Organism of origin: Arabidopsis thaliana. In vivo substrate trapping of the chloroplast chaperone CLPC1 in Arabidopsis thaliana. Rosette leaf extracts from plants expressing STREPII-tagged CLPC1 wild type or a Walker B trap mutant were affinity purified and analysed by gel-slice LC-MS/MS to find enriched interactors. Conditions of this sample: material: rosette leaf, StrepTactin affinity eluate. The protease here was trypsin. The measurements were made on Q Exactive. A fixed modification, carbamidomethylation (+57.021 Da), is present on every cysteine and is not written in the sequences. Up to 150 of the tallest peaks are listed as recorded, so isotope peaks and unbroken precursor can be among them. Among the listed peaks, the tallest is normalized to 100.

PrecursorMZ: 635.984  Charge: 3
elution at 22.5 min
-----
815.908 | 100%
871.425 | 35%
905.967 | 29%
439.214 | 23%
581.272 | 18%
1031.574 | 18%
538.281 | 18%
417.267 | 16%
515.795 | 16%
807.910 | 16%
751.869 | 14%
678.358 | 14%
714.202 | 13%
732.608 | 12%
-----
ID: FQEENLDHNKIVYEK (prob. 0.90)
Intensity explained: 60%; Backbone bonds with an ion: 4 of 14; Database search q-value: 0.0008; Order not fixed by the main ion series: F1-D7, H8-I11, E14-K15
Fragment matches:
ion	m/z
y3	439.21
y4	538.28
y8++	515.80
b13++	815.91
y11-NH3++	678.36
b14-H2O++	871.43